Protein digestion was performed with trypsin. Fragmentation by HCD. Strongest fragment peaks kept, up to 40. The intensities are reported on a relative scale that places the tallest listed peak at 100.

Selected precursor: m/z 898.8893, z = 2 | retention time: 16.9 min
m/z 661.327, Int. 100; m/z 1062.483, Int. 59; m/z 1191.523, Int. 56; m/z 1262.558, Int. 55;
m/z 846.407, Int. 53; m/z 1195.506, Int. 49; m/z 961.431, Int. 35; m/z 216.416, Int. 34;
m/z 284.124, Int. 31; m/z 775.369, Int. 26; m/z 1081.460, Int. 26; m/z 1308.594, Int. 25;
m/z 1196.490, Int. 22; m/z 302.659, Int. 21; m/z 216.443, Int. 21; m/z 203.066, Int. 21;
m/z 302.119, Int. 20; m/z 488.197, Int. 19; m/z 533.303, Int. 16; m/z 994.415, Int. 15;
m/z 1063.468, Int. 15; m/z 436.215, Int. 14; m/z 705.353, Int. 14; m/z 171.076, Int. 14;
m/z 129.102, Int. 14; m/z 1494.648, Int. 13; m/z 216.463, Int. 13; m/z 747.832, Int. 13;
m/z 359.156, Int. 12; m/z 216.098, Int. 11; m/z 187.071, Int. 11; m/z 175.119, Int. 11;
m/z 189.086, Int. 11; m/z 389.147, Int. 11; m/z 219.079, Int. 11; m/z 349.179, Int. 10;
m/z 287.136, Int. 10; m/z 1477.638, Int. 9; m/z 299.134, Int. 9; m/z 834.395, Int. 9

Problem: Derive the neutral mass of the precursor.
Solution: 1795.764 Da. Working: subtract the proton mass 1.00728 from the m/z, then multiply by 2.

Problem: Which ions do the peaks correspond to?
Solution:
| m/z | ion |
|---|---|
| 175.119 | y1 |
| 349.179 | y3 |
| 436.215 | y4 |
| 661.327 | y6 |
| 775.369 | y7 |
| 846.407 | y8 |
| 961.431 | y9 |
| 1062.483 | y10 |
| 1191.523 | y11 |
| 1262.558 | y12 |
| 1477.638 | y14 |
| 219.079 | b2 |
| 302.119 | b3-H2O |
| 389.147 | b4-H2O |
| 171.076 | internal ST-H2O |
| 187.071 | internal DA |
| 189.086 | internal ST |
| 216.098 | internal SQ |
| 287.136 | internal SQA |

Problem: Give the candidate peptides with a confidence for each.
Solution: MSTSQAETDANPQSSSR
Assignment confidence: 0.99
Alternatives: nothing close
Likely co-fragmented peptide: DSVGEINSC[Carbamidomethyl]EGDRTEK (2+), giving b2 203.066, b4 359.156, b5 488.197, y4 533.303, y6 705.353, y7 834.395, y9 1081.460, y10 1195.506, y13 1494.648